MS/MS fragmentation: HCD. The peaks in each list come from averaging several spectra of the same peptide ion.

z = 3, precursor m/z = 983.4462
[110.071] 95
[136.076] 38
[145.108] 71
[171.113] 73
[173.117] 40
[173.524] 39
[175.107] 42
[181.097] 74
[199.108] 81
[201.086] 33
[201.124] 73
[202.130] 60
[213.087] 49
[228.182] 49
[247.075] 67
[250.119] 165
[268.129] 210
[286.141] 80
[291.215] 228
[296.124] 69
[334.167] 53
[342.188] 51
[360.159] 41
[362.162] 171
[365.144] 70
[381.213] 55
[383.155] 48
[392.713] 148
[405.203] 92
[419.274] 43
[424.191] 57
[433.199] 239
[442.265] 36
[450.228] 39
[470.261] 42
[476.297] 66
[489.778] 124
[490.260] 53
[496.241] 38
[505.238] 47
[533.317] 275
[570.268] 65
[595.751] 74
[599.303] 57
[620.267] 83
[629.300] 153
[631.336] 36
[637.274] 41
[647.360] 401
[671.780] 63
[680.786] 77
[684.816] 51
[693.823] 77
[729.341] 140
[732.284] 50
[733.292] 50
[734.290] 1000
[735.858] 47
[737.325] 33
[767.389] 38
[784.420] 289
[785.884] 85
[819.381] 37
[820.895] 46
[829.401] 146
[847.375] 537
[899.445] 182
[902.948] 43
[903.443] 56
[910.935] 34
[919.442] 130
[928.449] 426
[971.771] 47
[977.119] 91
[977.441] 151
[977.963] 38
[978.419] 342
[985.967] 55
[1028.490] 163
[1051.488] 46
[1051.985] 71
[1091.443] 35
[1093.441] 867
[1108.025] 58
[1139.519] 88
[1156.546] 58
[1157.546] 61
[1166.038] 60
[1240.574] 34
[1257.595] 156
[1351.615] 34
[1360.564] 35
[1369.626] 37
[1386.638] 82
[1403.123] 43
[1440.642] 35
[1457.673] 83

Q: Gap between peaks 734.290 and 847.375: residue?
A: The spacing comes out at 113.085. That corresponds to leucine or isoleucine (L/I), residue mass 113.084.

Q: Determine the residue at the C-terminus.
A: The residue is lysine (K).

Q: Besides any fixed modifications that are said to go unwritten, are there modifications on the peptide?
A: Yes, the peptide bears an iTRAQ 4-plex tag on the N-terminus, carbamidomethylation on C2 and an iTRAQ 4-plex tag on K25.

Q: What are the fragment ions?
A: 291.22 is y1; 419.27 is y2; 476.30 is y3; 533.32 is y4; 647.36 is y5; 784.42 is y6; 392.71 is y6 2+; 899.45 is y7; 450.23 is y7 2+; 1028.49 is y8; 1156.55 is y9; 1257.60 is y10; 629.30 is y10 2+; 1386.64 is y11; 693.82 is y11 2+; 1457.67 is y12; 729.34 is y12 2+; 785.88 is y13 2+; 829.40 is y14 2+; 928.45 is y16 2+; 985.97 is y17 2+; 1051.49 is y18 2+; 1108.03 is y19 2+; 202.13 is b1; 362.16 is b2; 433.20 is b3; 734.29 is b6; 847.38 is b7; 978.42 is b8; 1093.44 is b9; 767.39 is y6-NH3; 1139.52 is y9-NH3; 570.27 is y9-NH3 2+; 1240.57 is y10-NH3; 684.82 is y11-H2O 2+; 1440.64 is y12-NH3; 919.44 is y16-H2O 2+; 1360.56 is b12-H2O; 334.17 is a2; 405.20 is a3; 819.38 is a7; 977.44 is parent-H2O 3+; 171.11 is internal PT-CO; 181.10 is internal PT-H2O; 199.11 is internal PT; 201.09 is internal AE; 201.12 is internal SL; 213.09 is internal DP; 247.08 is internal MD; 268.13 is internal PTS-H2O; 286.14 is internal PTS; 360.16 is internal DIM; 470.26 is internal PTSLA; 599.30 is internal PTSLAE; 110.07 is imm H; 145.11 is cleaved tag; 1051.99 is y18 2+ isotope; 1157.55 is y9 isotope

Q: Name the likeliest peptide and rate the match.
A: [iTRAQ4plex]-GC[Carbamidomethyl]AADDIMDPTSLAETQEDHNGGQK[iTRAQ4plex] (confidence 0.99)

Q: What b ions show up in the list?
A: b1, b2, b3, b6, b7, b8 and b9.

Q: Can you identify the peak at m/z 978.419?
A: The signal at m/z 978.419 corresponds to b8, namely the first 8 residues (GCAADDIM), charge 1+.